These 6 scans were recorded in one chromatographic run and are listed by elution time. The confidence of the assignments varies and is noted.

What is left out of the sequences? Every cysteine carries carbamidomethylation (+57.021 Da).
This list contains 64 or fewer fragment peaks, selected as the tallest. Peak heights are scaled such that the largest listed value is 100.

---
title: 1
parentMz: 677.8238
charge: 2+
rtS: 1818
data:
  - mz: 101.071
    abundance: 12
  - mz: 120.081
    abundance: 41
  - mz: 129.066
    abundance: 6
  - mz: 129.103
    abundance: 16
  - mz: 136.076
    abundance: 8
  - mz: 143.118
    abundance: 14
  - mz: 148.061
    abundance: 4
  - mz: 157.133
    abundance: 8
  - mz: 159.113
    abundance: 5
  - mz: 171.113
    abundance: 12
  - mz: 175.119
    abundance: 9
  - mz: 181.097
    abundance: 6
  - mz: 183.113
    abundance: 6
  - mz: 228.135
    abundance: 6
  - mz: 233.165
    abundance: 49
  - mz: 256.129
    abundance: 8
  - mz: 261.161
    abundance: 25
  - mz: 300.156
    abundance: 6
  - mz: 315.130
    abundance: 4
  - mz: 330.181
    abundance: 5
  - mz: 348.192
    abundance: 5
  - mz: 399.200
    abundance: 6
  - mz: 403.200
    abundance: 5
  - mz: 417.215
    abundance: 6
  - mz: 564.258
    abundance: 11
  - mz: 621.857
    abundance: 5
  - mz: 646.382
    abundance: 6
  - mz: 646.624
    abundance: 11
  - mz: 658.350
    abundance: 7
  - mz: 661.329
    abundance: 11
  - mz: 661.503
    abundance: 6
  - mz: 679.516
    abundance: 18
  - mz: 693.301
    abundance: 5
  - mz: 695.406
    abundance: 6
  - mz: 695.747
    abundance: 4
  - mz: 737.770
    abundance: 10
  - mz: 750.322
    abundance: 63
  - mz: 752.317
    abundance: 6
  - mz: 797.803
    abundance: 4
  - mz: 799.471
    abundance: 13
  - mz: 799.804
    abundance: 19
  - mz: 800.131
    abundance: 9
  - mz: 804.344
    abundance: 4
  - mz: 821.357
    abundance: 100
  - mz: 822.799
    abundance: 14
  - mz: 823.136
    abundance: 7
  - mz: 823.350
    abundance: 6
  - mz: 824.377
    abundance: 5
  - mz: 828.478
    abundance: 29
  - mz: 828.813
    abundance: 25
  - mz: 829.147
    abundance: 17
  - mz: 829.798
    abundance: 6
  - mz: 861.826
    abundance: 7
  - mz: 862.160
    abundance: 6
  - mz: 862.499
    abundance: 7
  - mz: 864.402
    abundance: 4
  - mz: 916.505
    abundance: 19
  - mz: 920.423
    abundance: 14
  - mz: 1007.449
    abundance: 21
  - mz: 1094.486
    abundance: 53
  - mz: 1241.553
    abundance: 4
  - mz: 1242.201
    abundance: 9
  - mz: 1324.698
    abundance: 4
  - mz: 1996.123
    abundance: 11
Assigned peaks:
175.12 y1+ +R
564.26 y4+ +QCT
693.30 y5+ +E
750.32 y6+ +G
821.36 y7+ +A
920.42 y8+ +V
1007.45 y9+ +S
1094.49 y10+ +S
1241.55 y11+ +F
261.16 b2+ +LF
348.19 b3+ +S
330.18 b3-H2O+
417.22 b4-H2O+
233.17 a2+
129.07 AG internal
143.12 VA-CO internal
171.11 VA internal
228.14 VAG internal
315.13 GEQ internal
101.07 Imm-Q
120.08 Imm-F
Leading candidate: LFSSVAGEQCTR
Estimated probability: 0.99
Theoretical neutral mass: 1353.6347 Da | Backbone bonds with an ion: 9 of 11 | Species: Candida albicans | Stretches of unproven order: Q9-T11

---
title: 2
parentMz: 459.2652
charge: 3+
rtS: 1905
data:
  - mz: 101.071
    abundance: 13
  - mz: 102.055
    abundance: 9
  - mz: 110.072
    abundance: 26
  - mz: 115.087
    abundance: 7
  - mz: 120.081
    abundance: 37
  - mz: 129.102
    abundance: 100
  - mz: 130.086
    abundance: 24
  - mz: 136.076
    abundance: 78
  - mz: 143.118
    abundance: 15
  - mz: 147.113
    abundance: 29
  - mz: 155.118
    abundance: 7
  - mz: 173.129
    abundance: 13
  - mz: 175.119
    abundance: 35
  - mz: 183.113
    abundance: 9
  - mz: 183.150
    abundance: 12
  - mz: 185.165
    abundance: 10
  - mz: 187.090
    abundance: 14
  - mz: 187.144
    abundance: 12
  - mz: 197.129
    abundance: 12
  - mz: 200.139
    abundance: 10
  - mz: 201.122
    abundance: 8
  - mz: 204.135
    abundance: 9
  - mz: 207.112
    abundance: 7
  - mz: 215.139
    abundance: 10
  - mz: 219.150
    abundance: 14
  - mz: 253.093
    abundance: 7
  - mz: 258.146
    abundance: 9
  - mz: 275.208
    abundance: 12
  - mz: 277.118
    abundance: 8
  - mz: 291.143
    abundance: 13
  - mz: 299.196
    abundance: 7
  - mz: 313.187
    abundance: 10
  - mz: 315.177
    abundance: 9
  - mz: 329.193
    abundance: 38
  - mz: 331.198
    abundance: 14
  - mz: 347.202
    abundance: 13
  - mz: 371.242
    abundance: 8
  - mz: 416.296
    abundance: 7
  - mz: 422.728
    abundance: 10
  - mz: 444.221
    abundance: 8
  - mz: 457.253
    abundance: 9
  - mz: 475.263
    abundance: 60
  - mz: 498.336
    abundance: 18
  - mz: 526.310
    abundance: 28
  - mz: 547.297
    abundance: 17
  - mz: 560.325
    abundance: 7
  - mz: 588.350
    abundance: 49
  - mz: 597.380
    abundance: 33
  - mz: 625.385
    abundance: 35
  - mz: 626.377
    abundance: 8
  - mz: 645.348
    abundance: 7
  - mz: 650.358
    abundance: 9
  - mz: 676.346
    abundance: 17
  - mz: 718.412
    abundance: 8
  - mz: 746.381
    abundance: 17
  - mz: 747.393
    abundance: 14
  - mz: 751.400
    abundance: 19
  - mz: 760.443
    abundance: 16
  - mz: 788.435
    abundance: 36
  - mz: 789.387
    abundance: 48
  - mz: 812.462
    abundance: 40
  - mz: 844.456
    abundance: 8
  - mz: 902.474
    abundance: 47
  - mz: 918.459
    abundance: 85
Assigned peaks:
175.12 y1+ +R
347.20 y3+ +TA
475.26 y4+ +Q
588.35 y5+ +I
751.40 y6+ +Y
526.31 b5+
625.39 b6+ +V
313.19 b6++
788.44 b7+ +Y
329.19 y3-H2O+
457.25 y4-H2O+
101.07 a2+
597.38 a6+
760.44 a7+
136.08 Imm-Y
Leading candidate: AGRLQVYIQTAR
Estimated probability: 0.99
Theoretical neutral mass: 1374.7732 Da | Backbone bonds with an ion: 6 of 11 | Stretches of unproven order: A1-Q5, T10-A11

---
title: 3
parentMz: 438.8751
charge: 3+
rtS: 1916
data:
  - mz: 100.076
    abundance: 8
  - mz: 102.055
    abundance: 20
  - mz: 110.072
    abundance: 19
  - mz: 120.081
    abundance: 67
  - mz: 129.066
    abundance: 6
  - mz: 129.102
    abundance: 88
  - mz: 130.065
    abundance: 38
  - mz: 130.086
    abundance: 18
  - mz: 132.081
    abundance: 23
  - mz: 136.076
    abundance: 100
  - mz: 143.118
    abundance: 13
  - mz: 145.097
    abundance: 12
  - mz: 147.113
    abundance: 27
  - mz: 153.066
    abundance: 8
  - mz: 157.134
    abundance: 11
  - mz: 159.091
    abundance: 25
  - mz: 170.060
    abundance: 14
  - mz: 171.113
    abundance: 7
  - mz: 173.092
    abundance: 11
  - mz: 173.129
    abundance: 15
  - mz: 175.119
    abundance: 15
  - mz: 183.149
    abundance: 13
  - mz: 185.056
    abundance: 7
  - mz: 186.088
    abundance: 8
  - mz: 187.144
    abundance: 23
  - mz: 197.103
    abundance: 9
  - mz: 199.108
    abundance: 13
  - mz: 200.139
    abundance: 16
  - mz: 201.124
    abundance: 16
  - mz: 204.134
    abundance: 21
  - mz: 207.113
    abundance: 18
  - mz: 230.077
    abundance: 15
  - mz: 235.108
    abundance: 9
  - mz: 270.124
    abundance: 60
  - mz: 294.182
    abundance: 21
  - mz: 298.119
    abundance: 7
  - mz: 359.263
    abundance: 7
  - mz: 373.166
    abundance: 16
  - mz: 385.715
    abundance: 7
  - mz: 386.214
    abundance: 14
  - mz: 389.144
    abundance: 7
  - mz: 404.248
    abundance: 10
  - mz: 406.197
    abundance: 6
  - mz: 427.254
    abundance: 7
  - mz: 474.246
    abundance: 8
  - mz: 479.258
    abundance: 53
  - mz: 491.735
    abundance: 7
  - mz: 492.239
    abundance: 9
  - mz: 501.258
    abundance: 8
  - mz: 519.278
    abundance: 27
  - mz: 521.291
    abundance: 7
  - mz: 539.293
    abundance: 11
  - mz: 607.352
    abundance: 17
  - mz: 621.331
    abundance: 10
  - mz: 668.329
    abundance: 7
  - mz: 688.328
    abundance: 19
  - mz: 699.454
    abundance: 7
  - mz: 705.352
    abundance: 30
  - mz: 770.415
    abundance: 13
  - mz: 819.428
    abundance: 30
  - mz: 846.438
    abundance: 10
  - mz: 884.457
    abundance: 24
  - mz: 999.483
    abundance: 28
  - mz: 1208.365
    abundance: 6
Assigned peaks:
147.11 y1+ +K
294.18 y2+ +F
479.26 y4+ +GQ
607.35 y5+ +K
770.42 y6+ +Y
385.72 y6++
884.46 y7+ +N
999.48 y8+ +D
129.10 y1-H2O+
130.09 y1-NH3+
491.74 y8-NH3++
298.12 b2-H2O+
102.06 a1+
120.08 Imm-F
136.08 Imm-Y
159.09 Imm-W
Leading candidate: EWDNYKGQFK
Estimated probability: 0.99
Theoretical neutral mass: 1313.6041 Da | Backbone bonds with an ion: 7 of 9 | Species: Candida albicans | Stretches of unproven order: E1-W2, G7-Q8

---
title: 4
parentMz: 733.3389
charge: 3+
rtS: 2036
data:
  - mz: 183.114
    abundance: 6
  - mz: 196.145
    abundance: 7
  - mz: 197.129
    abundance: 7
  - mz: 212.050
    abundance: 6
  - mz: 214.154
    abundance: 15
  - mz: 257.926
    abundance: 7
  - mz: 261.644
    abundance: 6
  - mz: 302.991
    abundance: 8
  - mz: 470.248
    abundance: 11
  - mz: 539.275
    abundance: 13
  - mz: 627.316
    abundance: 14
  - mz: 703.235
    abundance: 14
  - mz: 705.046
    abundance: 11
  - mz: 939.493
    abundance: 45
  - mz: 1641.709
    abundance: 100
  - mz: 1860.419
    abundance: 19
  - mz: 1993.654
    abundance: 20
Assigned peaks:
627.32 y5+
939.49 y8+ +PSK
470.25 y8++
1641.71 y14+
539.28 b5-H2O+
214.15 a2+
703.24 PCNSED internal
Leading candidate: QLLSDPCNSEDPSKSTYTR
Estimated probability: 0.60
Other candidates: another sequence or form (confidence 0.40)

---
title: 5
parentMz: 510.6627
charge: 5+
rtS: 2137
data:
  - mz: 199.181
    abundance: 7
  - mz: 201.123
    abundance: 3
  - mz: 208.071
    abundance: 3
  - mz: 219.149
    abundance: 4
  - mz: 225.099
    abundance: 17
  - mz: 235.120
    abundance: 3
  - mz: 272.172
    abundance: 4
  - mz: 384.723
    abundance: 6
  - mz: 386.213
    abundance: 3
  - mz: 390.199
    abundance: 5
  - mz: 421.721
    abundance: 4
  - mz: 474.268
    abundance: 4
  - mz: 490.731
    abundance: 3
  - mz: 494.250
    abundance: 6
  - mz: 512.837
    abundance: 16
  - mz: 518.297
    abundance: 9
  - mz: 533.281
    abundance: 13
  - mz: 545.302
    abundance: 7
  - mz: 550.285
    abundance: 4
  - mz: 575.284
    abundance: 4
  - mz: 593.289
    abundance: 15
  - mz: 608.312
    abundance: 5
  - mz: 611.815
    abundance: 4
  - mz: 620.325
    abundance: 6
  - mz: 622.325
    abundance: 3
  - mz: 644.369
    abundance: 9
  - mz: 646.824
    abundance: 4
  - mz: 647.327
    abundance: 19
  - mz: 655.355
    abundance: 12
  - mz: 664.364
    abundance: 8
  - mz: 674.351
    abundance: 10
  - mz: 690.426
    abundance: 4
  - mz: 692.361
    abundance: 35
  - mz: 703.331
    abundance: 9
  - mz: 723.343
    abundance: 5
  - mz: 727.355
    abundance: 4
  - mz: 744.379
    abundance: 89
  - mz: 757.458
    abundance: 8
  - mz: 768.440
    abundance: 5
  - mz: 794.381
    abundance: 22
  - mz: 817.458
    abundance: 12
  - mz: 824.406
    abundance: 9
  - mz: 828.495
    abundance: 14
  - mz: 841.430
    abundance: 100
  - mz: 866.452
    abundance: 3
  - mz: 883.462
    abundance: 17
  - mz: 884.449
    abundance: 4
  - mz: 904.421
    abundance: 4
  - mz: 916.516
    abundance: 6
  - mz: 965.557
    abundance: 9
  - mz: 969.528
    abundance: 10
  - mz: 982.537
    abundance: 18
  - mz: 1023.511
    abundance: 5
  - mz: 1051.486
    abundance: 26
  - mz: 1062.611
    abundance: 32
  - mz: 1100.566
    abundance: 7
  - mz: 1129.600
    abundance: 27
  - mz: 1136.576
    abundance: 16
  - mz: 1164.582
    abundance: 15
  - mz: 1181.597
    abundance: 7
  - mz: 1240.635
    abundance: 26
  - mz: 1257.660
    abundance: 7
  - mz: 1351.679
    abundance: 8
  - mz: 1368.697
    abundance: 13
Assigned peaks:
390.20 y3+ +NEK
518.30 y4+ +K
655.36 y5+ +H
768.44 y6+ +L
384.72 y6++
883.46 y7+ +D
982.54 y8+ +V
1129.60 y9+ +F
1257.66 y10+ +Q
490.73 b8++
1051.49 b9+ +A
1164.58 b10+ +L
646.82 b11++ +Q
866.45 y7-NH3+
1240.64 y10-NH3+
620.33 y10-H2O++
1368.70 y11-NH3+
841.43 y14-NH3++
1136.58 a10+
Leading candidate: FGKNM(ox)KEEALQQFVDLHKNEK
Estimated probability: 0.99
Theoretical neutral mass: 2548.2744 Da | Backbone bonds with an ion: 11 of 20 | Species: Candida albicans | Stretches of unproven order: F1-E8, N19-K21
Likely also present: SHPFPHAIVAGIER (3+), giving b2+ 225.10, y4+ 474.27, b6+ 703.33, y7+ 757.46, y8+ 828.50, y9+ 965.56, y10+ 1062.61

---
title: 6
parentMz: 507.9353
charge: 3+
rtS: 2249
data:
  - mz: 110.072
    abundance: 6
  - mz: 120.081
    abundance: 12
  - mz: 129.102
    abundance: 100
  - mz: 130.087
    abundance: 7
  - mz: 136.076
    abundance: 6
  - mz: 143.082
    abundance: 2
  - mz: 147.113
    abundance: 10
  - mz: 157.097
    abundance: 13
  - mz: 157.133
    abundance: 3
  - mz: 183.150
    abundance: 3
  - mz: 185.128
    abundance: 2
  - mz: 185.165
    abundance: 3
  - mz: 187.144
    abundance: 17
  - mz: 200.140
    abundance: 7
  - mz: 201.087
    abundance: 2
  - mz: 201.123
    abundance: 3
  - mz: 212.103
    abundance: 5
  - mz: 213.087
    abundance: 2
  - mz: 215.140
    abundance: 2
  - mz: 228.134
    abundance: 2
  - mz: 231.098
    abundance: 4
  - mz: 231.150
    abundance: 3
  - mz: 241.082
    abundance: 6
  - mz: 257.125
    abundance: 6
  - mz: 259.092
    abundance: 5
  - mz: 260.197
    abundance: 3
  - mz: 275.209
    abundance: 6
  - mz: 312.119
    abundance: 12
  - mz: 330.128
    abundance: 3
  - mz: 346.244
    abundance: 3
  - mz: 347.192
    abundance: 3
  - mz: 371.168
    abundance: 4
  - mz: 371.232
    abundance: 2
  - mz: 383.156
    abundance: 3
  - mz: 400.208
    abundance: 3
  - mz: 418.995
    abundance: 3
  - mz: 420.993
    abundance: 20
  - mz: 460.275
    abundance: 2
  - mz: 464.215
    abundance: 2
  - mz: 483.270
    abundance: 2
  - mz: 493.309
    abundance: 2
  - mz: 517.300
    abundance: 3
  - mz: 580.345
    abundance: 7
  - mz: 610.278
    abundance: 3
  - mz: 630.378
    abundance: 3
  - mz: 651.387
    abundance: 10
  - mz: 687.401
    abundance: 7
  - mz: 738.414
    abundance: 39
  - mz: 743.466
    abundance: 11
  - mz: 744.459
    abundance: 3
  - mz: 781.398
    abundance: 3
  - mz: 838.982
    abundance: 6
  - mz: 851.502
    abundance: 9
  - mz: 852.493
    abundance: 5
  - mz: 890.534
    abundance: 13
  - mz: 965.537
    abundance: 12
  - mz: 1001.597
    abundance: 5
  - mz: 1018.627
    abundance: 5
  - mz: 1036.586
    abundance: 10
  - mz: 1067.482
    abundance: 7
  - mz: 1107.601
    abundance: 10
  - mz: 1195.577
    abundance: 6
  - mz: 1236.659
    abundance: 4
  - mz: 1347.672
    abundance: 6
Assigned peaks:
147.11 y1+ +K
275.21 y2+ +K
346.24 y3+ +A
493.31 y4+ +F
580.35 y5+ +S
651.39 y6+ +A
738.41 y7+ +S
851.50 y8+ +I
965.54 y9+ +N
483.27 y9++
1036.59 y10+ +A
1107.60 y11+ +A
1236.66 y12+ +E
157.10 b2+ +GV
130.09 y1-NH3+
1347.67 y13-H2O+
129.10 a2+
143.08 AA internal
200.14 AK internal
201.09 EA internal
201.12 IS internal
228.13 NI internal
231.10 EE-CO internal
241.08 EE-H2O internal
257.13 AAN internal
259.09 EE internal
312.12 EEA-H2O internal
330.13 EEA internal
120.08 Imm-F
Leading candidate: GVEEAANISASFAKK
Estimated probability: 0.99
Theoretical neutral mass: 1520.7835 Da | Backbone bonds with an ion: 13 of 14 | Species: Candida albicans | Stretches of unproven order: G1-V2
Likely also present: TIIKESDEFIAEK (3+), giving b2+ 215.14, y3+ 347.19, y4+ 460.28, y9+ 1067.48, y10+ 1195.58

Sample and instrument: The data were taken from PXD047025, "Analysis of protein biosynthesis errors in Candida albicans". Species: Candida albicans. Conditions of this sample: strain: T0; genotype: wild type; material: cells; medium: YPD; time: exponential phase (OD 1.0-1.5). Proteins were digested with trypsin. Acquisition was done on Q Exactive.